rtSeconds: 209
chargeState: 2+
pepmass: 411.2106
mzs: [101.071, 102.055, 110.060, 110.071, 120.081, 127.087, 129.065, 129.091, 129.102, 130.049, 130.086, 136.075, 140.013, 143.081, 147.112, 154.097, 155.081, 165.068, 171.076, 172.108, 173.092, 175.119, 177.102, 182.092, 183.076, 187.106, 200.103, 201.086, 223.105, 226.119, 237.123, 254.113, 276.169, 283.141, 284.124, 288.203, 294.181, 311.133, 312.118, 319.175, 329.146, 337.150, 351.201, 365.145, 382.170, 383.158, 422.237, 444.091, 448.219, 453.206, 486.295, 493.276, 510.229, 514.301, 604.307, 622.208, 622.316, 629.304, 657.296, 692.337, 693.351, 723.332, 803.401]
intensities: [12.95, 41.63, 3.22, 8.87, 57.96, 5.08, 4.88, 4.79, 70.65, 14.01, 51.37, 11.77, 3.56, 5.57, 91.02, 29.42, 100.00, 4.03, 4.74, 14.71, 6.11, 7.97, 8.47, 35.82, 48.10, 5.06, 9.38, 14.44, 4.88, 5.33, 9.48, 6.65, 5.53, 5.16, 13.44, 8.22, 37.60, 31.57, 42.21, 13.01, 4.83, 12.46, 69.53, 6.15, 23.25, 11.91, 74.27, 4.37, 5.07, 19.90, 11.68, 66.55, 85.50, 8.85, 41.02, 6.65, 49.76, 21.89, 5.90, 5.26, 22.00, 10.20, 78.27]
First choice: QAEAAGFK - very strong, 99%
Mods: none | Formula: C36H56N10O12 | Error: -1.5 ppm | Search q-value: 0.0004 | Observed mass: 820.407 Da
Interpreted peaks: 147.112 [y1]; 294.181 [y2]; 351.201 [y3]; 422.237 [y4]; 493.276 [y5]; 622.316 [y6]; 693.351 [y7]; 200.103 [b2]; 329.146 [b3]; 129.102 [y1-18]; 130.086 [y1-17]; 276.169 [y2-18]; 604.307 [y6-18]; 182.092 [b2-18]; 183.076 [b2-17]; 311.133 [b3-18]; 312.118 [b3-17]; 382.170 [b4-18]; 383.158 [b4-17]; 453.206 [b5-18]; 510.229 [b6-18]; 657.296 [b7-18]; 101.071 [a1]; 172.108 [a2]; 129.065 [internal-AG]; 143.081 [internal-AA]; 173.092 [internal-AE-28]; 201.086 [internal-AE]; 102.055 [imm E]; 120.081 [imm F]

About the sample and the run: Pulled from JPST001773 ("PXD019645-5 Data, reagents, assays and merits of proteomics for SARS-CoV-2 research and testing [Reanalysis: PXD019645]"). Deep-scale proteomes of cell line models used in SARS-CoV-2 research (Calu-3, Caco-2, ACE2-transfected A549, Vero E6) and proteome changes upon viral infection of Vero E6 cells, reanalysed here. The peptides result from digestion with trypsin. Tandem mass spectra were obtained on Orbitrap Fusion Lumos.